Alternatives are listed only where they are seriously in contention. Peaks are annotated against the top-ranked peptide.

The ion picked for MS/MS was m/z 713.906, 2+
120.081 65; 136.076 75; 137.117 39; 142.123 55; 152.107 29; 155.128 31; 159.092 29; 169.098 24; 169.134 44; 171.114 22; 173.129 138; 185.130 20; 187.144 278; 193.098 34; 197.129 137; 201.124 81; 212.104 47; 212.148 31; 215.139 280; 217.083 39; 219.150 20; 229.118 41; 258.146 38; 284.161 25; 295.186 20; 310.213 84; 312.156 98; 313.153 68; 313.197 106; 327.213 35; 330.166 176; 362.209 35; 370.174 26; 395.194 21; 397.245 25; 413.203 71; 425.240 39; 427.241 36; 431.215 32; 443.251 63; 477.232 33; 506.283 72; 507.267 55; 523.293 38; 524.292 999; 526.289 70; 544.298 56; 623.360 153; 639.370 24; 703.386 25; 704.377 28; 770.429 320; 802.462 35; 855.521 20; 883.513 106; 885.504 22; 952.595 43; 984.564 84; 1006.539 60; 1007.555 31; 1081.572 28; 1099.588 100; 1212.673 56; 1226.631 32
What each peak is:
m/z 155.128: y1
m/z 212.148: y2
m/z 313.197: y3
m/z 427.241: y4
m/z 524.292: y5
m/z 623.360: y6
m/z 770.429: y7
m/z 883.513: y8
m/z 984.564: y9
m/z 1099.588: y10
m/z 1212.673: y11
m/z 215.139: b2
m/z 443.251: b4
m/z 544.298: b5
m/z 137.117: y1-H2O
m/z 295.186: y3-H2O
m/z 506.283: y5-H2O
m/z 507.267: y5-NH3
m/z 1081.572: y10-H2O
m/z 197.129: b2-H2O
m/z 310.213: b3-H2O
m/z 425.240: b4-H2O
m/z 526.289: b5-H2O
m/z 639.370: b6-H2O
m/z 885.504: b8-H2O
m/z 187.144: a2
m/z 201.124: int(LD-CO)
m/z 212.104: int(PN)
m/z 217.083: int(DT)
m/z 229.118: int(LD)
m/z 312.156: int(TLD-H2O)
m/z 313.153: int(PNT)
m/z 330.166: int(TLD)
m/z 362.209: int(TIF)
m/z 370.174: int(PNTG)
m/z 431.215: int(TLDT)
m/z 477.232: int(DTIF)
m/z 120.081: imm(F)
Leading candidate: LTLDTIFVPNTGK[Label:13C(6)15N(2)]
How sure: 0.99
Chemical formula: C59[13C]6H107N13[15N]2O20
Calculated monoisotopic mass: 1425.7959 Da
Share of listed intensity explained: 80%
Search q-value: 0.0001
Organism: Homo sapiens
Precursor neutral mass: 1425.797 Da
Order not shown by the fragments: L1-T2

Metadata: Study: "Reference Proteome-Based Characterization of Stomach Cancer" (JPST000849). organism=Homo sapiens. Protease: trypsin. Spectra from Q Exactive, fragmentation method HCD.